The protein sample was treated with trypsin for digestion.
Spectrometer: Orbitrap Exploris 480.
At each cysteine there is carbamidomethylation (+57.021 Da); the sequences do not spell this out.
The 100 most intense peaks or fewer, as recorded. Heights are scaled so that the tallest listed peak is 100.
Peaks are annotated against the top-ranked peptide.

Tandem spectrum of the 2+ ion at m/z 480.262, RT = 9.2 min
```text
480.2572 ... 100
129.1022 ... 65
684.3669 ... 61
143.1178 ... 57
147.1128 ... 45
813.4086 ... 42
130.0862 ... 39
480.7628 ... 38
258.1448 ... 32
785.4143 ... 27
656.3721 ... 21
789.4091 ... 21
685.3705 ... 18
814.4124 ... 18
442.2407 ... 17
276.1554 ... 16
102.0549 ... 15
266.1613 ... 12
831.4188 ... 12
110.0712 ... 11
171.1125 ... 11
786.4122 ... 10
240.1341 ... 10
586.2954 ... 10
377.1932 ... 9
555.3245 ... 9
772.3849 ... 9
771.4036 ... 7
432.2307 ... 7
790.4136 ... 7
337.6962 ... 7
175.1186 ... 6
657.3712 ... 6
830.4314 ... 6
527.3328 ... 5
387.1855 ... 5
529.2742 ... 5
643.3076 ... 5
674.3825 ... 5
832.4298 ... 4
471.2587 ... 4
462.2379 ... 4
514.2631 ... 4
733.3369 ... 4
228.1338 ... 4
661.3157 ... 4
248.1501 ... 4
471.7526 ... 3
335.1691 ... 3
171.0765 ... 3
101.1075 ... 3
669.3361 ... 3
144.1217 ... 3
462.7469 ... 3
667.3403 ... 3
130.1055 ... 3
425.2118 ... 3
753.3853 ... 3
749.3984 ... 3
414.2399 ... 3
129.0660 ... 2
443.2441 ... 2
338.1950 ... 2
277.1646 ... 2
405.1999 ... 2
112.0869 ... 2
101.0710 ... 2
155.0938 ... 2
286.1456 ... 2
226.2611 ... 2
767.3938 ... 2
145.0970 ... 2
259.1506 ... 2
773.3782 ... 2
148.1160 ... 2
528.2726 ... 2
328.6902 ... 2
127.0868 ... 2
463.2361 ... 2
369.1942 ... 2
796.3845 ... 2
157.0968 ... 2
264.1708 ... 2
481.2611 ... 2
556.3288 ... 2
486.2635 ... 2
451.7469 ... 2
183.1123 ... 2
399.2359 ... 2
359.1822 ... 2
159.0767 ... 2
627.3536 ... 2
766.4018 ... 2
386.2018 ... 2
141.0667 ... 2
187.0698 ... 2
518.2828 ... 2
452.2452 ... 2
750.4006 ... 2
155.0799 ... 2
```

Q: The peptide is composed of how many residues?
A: It has 8 residues.

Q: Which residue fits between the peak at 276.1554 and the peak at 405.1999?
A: The gap comes to 129.0445. The residue that fits is glutamate (E), residue mass 129.0426.

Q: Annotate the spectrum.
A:
147.1128 → y1
276.1554 → y2
405.1999 → y3
518.2828 → y4
674.3825 → y5
337.6962 → y5 2+
789.4091 → y6
451.7469 → y7 2+
171.1125 → b2
442.2407 → b4
555.3245 → b5
684.3669 → b6
813.4086 → b7
129.1022 → y1-H2O
130.0862 → y1-NH3
387.1855 → y3-H2O
656.3721 → y5-H2O
328.6902 → y5-H2O 2+
771.4036 → y6-H2O
772.3849 → y6-NH3
386.2018 → y6-H2O 2+
425.2118 → b4-NH3
667.3403 → b6-NH3
796.3845 → b7-NH3
143.1178 → a2
258.1448 → a3
527.3328 → a5
785.4143 → a7
471.2587 → p-H2O 2+
471.7526 → p-NH3 2+
399.2359 → internal RIE
514.2631 → internal DRIE
101.1075 → imm(K)
102.0549 → imm(E)
112.0869 → imm(R-NH3)
130.1055 → y1-H2O isotope
144.1217 → a2 isotope
148.1160 → y1 isotope
259.1506 → a3 isotope
338.1950 → y5 2+ isotope
443.2441 → b4 isotope
452.2452 → y7 2+ isotope
556.3288 → b5 isotope
657.3712 → y5-H2O isotope
685.3705 → b6 isotope
786.4122 → a7 isotope
790.4136 → y6 isotope
814.4124 → b7 isotope

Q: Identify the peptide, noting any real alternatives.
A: {"GLDRIEEK": "99%"}

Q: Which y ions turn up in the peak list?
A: y1, y2, y3, y4, y5, y6 and y7.

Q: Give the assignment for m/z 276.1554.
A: m/z 276.1554 is labelled y2, which refers to the last 2 residues (EK), charge 1+.